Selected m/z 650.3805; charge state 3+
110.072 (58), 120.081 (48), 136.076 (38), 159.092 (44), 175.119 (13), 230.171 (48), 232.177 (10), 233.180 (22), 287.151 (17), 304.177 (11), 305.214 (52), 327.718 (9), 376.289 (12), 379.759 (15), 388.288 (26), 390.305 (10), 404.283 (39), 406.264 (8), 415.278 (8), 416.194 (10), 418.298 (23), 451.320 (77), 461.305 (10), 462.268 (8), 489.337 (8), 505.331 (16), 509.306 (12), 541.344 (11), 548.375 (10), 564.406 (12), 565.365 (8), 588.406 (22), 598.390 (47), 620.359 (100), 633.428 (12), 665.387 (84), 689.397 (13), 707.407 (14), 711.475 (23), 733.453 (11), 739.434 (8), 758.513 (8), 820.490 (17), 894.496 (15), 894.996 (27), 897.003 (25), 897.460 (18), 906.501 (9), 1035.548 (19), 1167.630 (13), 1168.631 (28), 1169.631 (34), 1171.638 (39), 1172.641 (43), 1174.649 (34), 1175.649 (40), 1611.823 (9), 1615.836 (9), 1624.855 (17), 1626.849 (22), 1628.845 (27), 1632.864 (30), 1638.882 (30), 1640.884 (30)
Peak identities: y1 (451.32); y2 (598.39); y3 (711.48); y7 2+ (665.39); b1 (404.28); b2 (505.33); b3 (620.36); b5 2+ (462.27); b5-NH3 (906.50); b6-NH3 (1035.55); a1 (376.29); immonium F (120.08); immonium W (159.09); whole tag (305.21)
Possible identities:
* [TMTpro]-VTDFREWIFK[TMTpro]: very strong, 99%
Modified residues: a TMTpro tag on the N-terminus and a TMTpro tag on K10
Chemical formula: C81[13C]14H143N17[15N]4O22
Precursor error: +6.6 ppm
Explained intensity: 37%
Cleavages seen: 7 of 9
Protein: Serine protease hepsin (Hpn, O35453)
Protein's organism: Mus musculus
Measured neutral mass: 1948.120 Da

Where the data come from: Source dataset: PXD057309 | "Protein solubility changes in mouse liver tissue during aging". The sample was taken from Mus musculus. The sample: run type: fraction series; material: liver; fraction: 15. The peptides result from digestion with trypsin. Instrument used: Orbitrap Exploris 480. Fragmentation used: HCD.